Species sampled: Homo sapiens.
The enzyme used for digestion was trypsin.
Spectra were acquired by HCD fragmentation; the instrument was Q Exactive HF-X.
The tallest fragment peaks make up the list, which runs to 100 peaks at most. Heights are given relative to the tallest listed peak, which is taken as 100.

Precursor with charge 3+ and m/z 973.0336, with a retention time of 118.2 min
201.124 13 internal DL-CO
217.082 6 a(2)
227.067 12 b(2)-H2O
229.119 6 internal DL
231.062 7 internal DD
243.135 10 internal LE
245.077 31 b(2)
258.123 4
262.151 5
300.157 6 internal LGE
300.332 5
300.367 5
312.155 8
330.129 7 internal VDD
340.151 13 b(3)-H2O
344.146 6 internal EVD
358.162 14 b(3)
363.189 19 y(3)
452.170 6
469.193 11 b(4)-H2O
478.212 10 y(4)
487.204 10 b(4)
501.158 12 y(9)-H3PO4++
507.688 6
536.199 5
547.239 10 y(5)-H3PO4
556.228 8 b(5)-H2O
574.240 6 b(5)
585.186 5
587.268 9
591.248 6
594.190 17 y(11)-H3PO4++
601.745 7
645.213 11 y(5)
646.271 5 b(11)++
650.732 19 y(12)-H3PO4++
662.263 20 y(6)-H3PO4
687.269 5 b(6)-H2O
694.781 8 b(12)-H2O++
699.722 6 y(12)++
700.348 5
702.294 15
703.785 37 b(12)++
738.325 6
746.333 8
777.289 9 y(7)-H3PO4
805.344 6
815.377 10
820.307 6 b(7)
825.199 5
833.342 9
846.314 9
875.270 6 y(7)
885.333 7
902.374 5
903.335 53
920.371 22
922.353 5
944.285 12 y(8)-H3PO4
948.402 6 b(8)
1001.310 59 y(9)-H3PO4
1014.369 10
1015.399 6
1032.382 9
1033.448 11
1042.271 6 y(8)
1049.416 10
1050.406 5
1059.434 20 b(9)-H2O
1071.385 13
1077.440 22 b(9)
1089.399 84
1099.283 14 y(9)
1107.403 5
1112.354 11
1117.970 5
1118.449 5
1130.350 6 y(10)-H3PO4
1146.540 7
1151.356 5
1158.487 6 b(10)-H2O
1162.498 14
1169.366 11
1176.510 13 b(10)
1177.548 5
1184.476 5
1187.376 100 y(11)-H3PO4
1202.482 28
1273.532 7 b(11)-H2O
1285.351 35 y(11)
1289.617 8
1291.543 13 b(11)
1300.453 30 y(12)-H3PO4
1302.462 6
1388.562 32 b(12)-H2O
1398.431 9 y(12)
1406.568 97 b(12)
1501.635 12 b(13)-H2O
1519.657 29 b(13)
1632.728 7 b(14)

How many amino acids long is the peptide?
It contains 25 residues.

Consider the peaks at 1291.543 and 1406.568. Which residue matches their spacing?
Taking the difference yields 115.025, in agreement with aspartate (D), residue mass 115.027.

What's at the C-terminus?
K, lysine.

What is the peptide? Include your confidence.
EDLESMDKEVDDILGEGS(+79.97)DDS(+79.97)DSEK
Assignment confidence: 99%

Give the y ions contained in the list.
y3, y4, y5, y7, y8, y9, y11 and y12.

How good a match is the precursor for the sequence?
Theoretical m/z = 973.0296, thus error = +4.2 ppm.